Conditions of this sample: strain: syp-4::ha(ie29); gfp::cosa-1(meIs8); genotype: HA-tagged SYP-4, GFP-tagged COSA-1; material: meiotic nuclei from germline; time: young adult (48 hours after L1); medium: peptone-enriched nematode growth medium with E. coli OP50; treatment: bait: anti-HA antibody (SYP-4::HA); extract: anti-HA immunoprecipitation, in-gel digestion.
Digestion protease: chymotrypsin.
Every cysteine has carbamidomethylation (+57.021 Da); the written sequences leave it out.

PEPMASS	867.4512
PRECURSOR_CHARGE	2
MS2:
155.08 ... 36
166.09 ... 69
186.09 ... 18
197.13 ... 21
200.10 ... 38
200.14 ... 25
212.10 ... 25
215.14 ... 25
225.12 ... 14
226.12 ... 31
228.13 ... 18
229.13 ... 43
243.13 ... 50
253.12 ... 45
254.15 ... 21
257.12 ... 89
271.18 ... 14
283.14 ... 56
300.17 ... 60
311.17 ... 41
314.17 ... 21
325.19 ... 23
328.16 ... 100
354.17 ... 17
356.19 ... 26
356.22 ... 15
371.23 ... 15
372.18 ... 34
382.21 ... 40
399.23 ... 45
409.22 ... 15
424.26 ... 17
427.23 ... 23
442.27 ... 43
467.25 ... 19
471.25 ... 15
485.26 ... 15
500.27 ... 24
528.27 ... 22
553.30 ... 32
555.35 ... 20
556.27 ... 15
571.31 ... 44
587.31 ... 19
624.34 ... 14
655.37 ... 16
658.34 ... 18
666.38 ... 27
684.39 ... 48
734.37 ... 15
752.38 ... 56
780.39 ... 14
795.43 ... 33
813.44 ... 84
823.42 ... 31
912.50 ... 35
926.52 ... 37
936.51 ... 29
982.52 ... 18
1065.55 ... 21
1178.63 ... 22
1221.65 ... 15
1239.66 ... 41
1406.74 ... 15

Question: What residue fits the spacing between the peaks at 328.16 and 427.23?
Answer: The gap comes to 99.07. The residue that fits is valine (V), residue mass 99.07.

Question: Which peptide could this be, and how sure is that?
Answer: AGAGAVEIELAKEIESF (very high, 99%)

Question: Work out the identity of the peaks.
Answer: 166.09 y1, 253.12 y2, 752.38 y6, 823.42 y7, 936.51 y8, 1065.55 y9, 1178.63 y10, 1406.74 y12, 200.10 b3, 257.12 b4, 328.16 b5, 427.23 b6, 556.27 b7, 982.52 b11, 1239.66 b13, 734.37 y6-H2O, 409.22 b6-H2O, 780.39 b9-H2O, 1221.65 b13-H2O, 229.13 a4, 300.17 a5, 399.23 a6, 528.27 a7, 186.09 internal GAG, 228.13 internal GAV, 314.17 internal ELA, 354.17 internal EIE-H2O, 356.22 internal IEL, 371.23 internal KEI, 372.18 internal EIE, 442.27 internal ELAK, 471.25 internal VEIE, 485.26 internal EIEL, 500.27 internal KEIE